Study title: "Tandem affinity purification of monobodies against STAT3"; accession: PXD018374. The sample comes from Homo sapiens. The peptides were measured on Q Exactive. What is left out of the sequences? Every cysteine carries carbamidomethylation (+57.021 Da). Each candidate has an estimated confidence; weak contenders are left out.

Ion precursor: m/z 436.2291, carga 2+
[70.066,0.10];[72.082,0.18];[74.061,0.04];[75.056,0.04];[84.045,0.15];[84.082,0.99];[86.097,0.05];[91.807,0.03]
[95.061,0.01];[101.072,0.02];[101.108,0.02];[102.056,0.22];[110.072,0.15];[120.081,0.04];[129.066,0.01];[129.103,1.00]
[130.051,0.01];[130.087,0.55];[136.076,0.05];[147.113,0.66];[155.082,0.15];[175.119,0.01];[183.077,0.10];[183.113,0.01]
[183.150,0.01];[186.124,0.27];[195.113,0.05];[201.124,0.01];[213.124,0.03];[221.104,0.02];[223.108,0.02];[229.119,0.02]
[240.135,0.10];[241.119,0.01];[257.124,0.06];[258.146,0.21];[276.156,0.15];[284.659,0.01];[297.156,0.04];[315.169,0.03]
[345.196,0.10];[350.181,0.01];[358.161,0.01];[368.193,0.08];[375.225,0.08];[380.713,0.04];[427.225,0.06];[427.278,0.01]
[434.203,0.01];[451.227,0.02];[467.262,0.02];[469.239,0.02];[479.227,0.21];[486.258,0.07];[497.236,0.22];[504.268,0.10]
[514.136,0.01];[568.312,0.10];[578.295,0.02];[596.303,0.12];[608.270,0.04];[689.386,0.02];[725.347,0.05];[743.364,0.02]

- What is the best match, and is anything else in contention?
  [-17.0265]-QAGKEVEK, 99%

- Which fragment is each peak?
  72.082 is immonium V, 84.045 is a1, 84.082 is immonium K-17, 101.072 is immonium Q, 101.108 is immonium K, 102.056 is immonium E, 129.066 is int(AG), 129.103 is y1-18, 130.087 is y1-17, 147.113 is y1, 155.082 is a2, 183.077 is b2, 186.124 is int(GK), 201.124 is int(EV-28), 229.119 is int(EV), 258.146 is y2-18, 276.156 is y2, 297.156 is int(GKE-18), 315.169 is int(GKE), 345.196 is y6(2+), 350.181 is b4-18, 358.161 is int(EVE), 368.193 is b4, 375.225 is y3, 380.713 is y7(2+), 427.225 is p-18(2+), 469.239 is a5, 479.227 is b5-18, 486.258 is y4-18, 497.236 is b5, 504.268 is y4, 568.312 is a6, 578.295 is b6-18, 596.303 is b6, 689.386 is y6, 725.347 is b7

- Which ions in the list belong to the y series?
  y1, y2, y3, y4, y6 and y7.

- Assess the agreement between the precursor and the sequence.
  Calculated m/z: 436.2296; error: -1.2 ppm.